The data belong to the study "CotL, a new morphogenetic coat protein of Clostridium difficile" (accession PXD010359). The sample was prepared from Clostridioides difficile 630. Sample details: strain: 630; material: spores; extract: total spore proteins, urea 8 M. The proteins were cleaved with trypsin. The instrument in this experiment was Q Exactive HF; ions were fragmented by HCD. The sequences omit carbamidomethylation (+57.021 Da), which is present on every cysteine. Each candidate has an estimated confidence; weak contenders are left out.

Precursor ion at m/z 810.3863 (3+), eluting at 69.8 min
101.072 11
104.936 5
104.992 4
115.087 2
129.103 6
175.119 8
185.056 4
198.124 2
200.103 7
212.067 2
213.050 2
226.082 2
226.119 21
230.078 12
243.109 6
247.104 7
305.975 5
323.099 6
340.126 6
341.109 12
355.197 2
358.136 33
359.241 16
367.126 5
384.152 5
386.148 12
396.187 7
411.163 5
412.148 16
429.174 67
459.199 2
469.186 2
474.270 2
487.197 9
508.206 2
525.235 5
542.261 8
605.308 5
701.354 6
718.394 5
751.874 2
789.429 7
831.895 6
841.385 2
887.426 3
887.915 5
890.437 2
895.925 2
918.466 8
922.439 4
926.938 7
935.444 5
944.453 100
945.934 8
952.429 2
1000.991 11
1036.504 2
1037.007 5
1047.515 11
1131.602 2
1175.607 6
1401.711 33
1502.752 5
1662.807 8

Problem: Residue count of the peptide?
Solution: The peptide is 21 residues long.

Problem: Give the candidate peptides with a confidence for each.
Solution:
1) DNQAIPQCTPEKEEAIMDALR (confidence 0.99)

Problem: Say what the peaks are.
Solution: y16++ 944.453, b4 429.174, b3 358.136, y12 1401.711, PQ internal 226.119, y3 359.241, b4-NH3 412.148, b3-NH3 341.109, PQC internal 386.148, b2 230.078, immonium Q 101.072, y17++ 1000.991, y9 1047.515, PQCT internal 487.197, b5 542.261, y8 918.466, y1 175.119, y14 1662.807, y7 789.429, QA internal 200.103, y12++ 701.354, y14++ 831.895, b3-H2O 340.126, y10 1175.607, NQ internal 243.109, y5 605.308, b4-H2O 411.163, b5-NH3 525.235, y13 1502.752, y16-H2O++ 935.444, y6 718.394, y18++ isotope 1037.007, b2-H2O 212.067, PEK internal 355.197, PQ-CO internal 198.124, y18++ 1036.504, b2-NH3 213.050, y4 474.270, y13++ 751.874, y15++ 895.925

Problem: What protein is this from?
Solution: 23S rRNA (Uracil(1939)-C(5))-methyltransferase RlmD (rlmD, A0A9P4DA28), residues 520 to 540 (other genes whose proteins hold it: 2).

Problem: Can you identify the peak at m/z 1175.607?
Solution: mz=1175.607; ion=y10; description=the last 10 residues (KEEAIMDALR), charge 1+

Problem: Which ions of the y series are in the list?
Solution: y1, y3, y4, y5, y6, y7, y8, y9, y10, y12, y13, y14, y15, y16, y17 and y18.